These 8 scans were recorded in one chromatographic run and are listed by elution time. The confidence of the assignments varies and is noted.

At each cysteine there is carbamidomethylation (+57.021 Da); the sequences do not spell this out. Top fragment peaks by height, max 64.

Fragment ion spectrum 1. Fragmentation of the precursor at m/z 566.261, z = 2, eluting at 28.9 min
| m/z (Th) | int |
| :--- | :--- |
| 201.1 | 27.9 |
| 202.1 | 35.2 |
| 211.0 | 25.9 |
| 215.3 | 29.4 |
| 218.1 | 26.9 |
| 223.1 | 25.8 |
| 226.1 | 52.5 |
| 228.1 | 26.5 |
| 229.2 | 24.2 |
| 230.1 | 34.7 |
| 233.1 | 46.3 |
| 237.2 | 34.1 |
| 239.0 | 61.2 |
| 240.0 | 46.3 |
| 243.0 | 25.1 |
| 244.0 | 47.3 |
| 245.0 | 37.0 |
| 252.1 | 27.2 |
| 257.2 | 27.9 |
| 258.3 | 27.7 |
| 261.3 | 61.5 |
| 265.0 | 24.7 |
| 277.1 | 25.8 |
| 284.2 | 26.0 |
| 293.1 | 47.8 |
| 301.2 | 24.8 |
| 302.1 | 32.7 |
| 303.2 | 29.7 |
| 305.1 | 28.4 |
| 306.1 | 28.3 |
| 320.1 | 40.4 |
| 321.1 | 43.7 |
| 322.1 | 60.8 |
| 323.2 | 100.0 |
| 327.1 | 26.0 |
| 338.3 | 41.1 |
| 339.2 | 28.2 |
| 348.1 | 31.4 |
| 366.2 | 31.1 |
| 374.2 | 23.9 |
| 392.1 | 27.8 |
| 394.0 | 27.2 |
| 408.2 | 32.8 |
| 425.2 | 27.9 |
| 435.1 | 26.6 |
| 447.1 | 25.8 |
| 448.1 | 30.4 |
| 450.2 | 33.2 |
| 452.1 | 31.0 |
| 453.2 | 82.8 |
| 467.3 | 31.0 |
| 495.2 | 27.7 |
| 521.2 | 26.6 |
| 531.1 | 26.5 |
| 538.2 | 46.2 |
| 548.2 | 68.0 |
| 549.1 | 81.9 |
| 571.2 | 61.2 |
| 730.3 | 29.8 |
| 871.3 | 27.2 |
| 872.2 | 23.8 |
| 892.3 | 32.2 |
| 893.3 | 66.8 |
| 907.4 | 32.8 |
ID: EMSNVYFNK
P(correct): 75%
Also possible: ATSFMADFNK, 5%
Interpreted peaks for the first candidate:
a2 233.1
b2-H2O or y2-H2O 243.0
y2 or b2 261.3
a3 320.1
b3 348.1
y3 408.2
y4 571.2
b7 or y7 871.3

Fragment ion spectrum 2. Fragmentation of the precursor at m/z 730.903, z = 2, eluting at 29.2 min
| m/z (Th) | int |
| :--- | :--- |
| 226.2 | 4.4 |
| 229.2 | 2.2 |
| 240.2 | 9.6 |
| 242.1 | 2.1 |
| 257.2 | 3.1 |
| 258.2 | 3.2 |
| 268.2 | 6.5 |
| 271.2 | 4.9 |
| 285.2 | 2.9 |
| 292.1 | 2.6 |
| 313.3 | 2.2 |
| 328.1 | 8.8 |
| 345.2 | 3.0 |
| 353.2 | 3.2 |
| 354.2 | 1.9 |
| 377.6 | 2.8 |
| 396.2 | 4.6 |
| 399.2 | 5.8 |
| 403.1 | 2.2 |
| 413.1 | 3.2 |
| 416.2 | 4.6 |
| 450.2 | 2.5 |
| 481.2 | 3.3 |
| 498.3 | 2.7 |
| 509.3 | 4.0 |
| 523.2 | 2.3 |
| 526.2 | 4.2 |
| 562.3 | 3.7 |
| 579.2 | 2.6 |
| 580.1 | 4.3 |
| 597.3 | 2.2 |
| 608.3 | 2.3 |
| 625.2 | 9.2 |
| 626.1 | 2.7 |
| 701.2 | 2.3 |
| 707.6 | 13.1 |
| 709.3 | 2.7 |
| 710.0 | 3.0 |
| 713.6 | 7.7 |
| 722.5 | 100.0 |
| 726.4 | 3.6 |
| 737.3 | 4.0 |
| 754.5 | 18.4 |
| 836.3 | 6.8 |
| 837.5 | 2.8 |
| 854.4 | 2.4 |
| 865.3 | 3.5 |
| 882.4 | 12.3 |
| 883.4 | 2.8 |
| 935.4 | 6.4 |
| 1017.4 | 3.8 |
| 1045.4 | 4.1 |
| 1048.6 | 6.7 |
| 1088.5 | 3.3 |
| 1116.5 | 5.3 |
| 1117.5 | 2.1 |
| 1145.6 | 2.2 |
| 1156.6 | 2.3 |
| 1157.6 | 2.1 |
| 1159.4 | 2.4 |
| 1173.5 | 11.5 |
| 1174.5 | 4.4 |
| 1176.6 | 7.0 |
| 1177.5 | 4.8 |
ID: RQQLVEQYAGIR
P(correct): 99%
Molecular formula: C63H105N21O19
Bond coverage: 9 of 11
Interpreted peaks:
a2 257.2
b2-NH3 268.2
y2-NH3 271.2
b2 285.2
y3-NH3 328.1
y3 345.2
b3-NH3 396.2
y4-NH3 399.2
b3 413.1
y4 416.2
a4 498.3
b4-NH3 509.3
b4 526.2
y5-NH3 562.3
y5 579.2
a5 597.3
b5-NH3 608.3
b5 625.2
b5 13C 626.1
b6-NH3 737.3
b6 754.5
y7 836.3
a7 854.4
b7-NH3 865.3
b7 882.4
b7 13C 883.4
y8 935.4
a8 1017.4
b8 1045.4
y9 1048.6
a9 1088.5
b9 1116.5
b9 13C 1117.5
b10 1173.5
b10 13C 1174.5
y10 1176.6
y10 13C 1177.5

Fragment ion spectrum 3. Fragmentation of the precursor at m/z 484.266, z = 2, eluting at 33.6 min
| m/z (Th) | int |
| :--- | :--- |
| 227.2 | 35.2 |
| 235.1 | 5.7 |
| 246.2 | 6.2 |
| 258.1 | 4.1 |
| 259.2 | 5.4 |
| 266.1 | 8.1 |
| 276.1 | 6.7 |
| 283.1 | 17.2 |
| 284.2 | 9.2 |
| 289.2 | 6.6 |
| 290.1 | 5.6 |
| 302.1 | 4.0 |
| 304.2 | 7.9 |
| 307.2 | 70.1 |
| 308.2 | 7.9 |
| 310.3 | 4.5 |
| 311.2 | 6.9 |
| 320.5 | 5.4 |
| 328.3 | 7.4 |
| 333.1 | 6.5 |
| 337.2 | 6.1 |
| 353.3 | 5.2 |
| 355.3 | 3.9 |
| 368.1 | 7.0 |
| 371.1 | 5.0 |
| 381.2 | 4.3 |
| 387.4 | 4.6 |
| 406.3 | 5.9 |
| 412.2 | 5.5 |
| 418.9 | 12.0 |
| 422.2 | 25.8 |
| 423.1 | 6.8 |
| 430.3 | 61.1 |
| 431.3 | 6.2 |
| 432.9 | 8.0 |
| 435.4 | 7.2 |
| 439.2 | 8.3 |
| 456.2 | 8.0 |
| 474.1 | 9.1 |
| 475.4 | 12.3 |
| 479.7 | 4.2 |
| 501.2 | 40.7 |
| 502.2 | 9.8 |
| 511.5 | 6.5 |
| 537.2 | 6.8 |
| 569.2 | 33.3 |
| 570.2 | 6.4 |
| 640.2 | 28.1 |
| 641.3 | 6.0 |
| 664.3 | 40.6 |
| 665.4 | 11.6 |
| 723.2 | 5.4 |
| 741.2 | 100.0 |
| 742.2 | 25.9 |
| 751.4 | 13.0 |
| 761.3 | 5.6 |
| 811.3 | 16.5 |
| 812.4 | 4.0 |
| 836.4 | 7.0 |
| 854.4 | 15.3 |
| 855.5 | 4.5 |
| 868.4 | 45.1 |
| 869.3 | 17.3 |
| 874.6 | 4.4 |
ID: VGFYAPSVK
P(correct): 99%
Molecular formula: C47H70N10O12
Bond coverage: 7 of 8
Interpreted peaks:
y2 246.2
a3 276.1
b3 304.2
y3 333.1
y4-H2O 412.2
y4 430.3
y4 13C 431.3
a4 439.2
parent-H2O++ 475.4
y5 501.2
y5 13C 502.2
y6 664.3
y6 13C 665.4
y7 811.3
y7 13C 812.4
y8 868.4
y8 13C 869.3

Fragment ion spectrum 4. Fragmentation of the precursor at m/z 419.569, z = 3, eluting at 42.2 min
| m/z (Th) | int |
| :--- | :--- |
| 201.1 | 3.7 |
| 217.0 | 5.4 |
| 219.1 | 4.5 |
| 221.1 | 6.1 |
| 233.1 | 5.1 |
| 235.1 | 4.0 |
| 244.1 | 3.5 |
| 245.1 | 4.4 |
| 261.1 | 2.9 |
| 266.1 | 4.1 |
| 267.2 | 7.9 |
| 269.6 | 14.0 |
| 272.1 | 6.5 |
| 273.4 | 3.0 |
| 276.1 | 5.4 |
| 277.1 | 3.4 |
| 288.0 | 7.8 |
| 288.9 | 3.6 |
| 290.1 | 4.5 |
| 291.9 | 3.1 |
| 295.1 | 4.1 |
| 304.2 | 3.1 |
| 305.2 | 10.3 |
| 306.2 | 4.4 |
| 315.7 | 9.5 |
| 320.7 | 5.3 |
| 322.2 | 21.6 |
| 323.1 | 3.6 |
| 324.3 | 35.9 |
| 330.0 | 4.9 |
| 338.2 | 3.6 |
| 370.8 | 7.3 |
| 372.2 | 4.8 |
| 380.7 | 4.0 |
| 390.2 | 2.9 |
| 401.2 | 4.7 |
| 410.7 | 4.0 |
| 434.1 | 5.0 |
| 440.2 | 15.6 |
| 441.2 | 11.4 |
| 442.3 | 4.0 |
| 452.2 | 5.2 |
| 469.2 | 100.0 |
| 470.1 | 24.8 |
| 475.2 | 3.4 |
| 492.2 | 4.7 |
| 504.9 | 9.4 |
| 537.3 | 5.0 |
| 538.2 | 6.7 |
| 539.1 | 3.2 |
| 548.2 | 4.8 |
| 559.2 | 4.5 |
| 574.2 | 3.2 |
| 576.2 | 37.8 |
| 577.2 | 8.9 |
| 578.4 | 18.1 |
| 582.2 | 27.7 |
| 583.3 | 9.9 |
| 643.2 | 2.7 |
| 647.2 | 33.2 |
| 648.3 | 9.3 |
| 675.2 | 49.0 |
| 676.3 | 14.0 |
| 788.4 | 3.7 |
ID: TFRGNVLFFR
P(correct): 99%
Molecular formula: C60H89N17O13
Bond coverage: 6 of 9
Interpreted peaks:
a2 221.1
y2 322.2
y3 469.2
y3 13C 470.1
y8++ 504.9
b5 576.2
b5 13C 577.2
y9++ 578.4
y4 582.2
y4 13C 583.3
b6 675.2
b6 13C 676.3
b7 788.4

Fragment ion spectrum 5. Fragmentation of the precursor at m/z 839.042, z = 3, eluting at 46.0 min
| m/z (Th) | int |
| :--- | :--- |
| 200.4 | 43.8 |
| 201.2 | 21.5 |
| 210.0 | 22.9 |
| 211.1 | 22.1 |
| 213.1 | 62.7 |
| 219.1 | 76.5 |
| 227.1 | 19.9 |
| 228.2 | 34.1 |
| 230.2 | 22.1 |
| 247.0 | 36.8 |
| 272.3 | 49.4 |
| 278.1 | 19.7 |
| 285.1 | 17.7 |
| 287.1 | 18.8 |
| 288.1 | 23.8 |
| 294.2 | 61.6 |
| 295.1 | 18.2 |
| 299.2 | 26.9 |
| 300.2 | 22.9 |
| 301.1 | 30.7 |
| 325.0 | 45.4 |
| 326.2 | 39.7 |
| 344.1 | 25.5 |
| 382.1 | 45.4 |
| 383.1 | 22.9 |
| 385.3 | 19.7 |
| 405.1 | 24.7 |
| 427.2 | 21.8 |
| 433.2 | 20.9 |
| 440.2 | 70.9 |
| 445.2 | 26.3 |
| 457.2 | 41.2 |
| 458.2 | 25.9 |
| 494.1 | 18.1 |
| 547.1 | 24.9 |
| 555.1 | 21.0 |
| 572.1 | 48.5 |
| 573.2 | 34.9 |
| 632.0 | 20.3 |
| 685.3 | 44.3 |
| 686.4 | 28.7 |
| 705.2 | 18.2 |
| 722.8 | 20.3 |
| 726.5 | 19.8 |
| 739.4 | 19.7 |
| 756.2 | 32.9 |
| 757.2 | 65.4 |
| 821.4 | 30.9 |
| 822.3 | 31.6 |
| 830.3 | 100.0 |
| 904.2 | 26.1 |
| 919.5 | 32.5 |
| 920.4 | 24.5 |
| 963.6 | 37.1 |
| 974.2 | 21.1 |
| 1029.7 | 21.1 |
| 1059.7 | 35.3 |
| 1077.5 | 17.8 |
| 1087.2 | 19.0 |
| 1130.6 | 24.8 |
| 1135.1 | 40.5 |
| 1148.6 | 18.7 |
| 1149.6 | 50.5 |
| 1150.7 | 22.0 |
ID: VFPDMTYNILDEDEYDDHRK
P(correct): 90%
Molecular formula: C110H159N27O39S
Bond coverage: 6 of 19
Interpreted peaks:
a2 219.1
b2 247.0
y4++ 278.1
y2-H2O 285.1
b3 344.1
y3 440.2
y4 or y13+++ 555.1
y18+++ 757.2
y15++ 963.6
y8 1077.5
y18++ 1135.1

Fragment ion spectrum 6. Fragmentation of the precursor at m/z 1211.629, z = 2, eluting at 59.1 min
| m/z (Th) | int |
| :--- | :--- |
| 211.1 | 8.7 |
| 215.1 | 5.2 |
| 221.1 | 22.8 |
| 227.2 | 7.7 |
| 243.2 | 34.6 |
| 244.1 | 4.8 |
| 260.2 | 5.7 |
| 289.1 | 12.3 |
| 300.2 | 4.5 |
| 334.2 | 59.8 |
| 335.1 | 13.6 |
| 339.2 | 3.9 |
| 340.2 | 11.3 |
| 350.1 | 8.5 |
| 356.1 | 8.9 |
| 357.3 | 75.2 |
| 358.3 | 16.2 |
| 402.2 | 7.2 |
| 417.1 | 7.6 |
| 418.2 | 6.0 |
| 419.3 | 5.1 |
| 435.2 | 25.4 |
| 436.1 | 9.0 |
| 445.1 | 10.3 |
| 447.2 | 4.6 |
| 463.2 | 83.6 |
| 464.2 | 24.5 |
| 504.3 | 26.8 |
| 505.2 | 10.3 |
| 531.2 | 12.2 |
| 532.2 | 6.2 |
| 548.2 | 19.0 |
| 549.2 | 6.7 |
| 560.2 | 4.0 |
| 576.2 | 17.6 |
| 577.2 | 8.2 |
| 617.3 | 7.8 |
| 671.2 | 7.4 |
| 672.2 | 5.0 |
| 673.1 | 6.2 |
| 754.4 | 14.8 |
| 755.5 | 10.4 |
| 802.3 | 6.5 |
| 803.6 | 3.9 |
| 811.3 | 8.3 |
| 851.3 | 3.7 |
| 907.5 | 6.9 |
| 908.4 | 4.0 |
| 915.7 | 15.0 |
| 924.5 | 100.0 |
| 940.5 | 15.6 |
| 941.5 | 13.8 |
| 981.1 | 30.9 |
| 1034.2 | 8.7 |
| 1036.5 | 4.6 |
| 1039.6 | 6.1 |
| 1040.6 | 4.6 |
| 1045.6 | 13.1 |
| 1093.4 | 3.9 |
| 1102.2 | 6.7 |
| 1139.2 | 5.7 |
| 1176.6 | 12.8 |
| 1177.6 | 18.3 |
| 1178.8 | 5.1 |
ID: GYIELPELSEDHVWHLFPIK
P(correct): 99%
Molecular formula: C116H168N26O31
Bond coverage: 12 of 19
Interpreted peaks:
b2 221.1
y2-NH3 243.2
y2 260.2
b3 334.2
y3-H2O 339.2
y3-NH3 340.2
y3 357.3
y3 13C 358.3
a4 435.2
b4-H2O 445.1
b4 463.2
b4 13C 464.2
y4 504.3
y4 13C 505.2
a5 548.2
b5 576.2
b5 13C 577.2
y5 617.3
y6 or y12++ 754.4
b7 802.3
y15++ 924.5
y7 940.5
y8 1039.6
y8 13C 1040.6
y9 1176.6

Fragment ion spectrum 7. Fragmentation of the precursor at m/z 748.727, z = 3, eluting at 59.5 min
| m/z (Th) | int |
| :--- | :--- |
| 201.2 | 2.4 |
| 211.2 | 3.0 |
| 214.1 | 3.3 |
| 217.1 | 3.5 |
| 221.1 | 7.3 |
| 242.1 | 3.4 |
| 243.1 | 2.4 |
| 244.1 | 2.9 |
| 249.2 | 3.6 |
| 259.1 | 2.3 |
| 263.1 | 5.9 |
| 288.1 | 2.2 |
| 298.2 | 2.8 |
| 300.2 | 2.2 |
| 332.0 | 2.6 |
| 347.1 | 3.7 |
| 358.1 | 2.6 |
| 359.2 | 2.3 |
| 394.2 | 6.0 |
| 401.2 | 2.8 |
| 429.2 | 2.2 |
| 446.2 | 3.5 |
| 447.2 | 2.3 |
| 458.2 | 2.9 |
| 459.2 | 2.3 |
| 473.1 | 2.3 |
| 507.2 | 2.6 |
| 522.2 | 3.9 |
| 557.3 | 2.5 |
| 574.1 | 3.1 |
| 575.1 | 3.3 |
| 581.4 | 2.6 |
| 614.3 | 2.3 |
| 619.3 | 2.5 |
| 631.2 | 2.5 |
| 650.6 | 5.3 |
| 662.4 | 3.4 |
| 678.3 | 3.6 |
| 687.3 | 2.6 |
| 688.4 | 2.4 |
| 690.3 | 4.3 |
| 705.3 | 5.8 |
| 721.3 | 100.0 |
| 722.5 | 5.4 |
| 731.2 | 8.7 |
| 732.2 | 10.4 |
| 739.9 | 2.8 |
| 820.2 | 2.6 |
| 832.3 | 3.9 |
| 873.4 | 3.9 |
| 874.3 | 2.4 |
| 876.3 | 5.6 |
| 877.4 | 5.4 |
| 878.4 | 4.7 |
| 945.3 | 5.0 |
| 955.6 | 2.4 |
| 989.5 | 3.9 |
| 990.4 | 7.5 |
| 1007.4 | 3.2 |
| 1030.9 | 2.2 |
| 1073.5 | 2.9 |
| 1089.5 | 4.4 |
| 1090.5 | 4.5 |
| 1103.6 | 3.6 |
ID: NVTWLM[+15.9949]ALPISEGELQVAEK
P(correct): 90%
Molecular formula: C100H162N24O32S
Bond coverage: 10 of 19
Interpreted peaks:
b2 214.1
y3 347.1
y4-NH3 429.2
y4 446.2
y5-NH3 557.3
y5 574.1
b5 614.3
y6 687.3
b7 832.3
y8 873.4
y8 13C 874.3
b8 945.3
y10 1089.5

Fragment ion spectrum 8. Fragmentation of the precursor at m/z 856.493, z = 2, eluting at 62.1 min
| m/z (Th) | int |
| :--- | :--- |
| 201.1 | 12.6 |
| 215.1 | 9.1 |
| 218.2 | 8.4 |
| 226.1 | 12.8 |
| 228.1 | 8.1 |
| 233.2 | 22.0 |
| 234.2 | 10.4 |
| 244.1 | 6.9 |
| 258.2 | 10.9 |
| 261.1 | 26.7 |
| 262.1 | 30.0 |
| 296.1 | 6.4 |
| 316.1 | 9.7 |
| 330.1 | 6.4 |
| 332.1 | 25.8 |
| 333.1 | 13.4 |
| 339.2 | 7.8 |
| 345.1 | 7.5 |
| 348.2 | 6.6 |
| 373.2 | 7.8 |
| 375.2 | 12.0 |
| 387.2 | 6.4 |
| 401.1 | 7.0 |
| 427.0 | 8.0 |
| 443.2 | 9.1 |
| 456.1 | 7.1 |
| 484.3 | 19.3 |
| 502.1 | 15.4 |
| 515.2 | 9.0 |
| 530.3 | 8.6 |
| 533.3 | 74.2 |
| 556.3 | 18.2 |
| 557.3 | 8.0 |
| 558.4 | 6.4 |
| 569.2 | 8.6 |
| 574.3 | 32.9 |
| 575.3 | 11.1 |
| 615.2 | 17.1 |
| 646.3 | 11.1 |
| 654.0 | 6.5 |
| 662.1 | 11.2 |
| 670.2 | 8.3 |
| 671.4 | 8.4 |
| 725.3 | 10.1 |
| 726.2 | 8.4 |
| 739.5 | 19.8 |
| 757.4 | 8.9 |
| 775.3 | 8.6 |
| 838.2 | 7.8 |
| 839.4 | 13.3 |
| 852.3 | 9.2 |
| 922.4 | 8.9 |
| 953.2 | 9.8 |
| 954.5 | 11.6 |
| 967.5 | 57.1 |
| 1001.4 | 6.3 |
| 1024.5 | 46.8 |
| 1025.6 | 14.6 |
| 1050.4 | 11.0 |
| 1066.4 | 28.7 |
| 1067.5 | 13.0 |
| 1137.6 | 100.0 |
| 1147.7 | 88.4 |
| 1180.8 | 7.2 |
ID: TVFNLLGPLSNPLQAK
P(correct): 99%
Molecular formula: C79H130N20O22
Bond coverage: 8 of 15
Interpreted peaks:
b2 201.1
y2 218.2
b3-H2O 330.1
b3 348.2
y9++ 484.3
y5 556.3
b5 575.3
y6 or b6-H2O 670.2
b6-NH3 671.4
y7 757.4
y9 967.5
y10 1024.5
y10 13C 1025.6
y11 1137.6

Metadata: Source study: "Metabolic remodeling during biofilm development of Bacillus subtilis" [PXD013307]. Sample organism: Bacillus subtilis subsp. subtilis NCIB 3610 = ATCC 6051 = DSM 10. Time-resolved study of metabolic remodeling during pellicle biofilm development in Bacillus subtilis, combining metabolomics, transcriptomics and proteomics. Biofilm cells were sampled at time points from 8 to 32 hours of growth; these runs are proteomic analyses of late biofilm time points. Experimental condition: strain: NCIB 3610; material: pellicle biofilm cells; time: 28 h. Digestion protease: trypsin. The data were collected using HCD fragmentation. Low-resolution MS/MS; allow 0.5 m/z on fragment masses.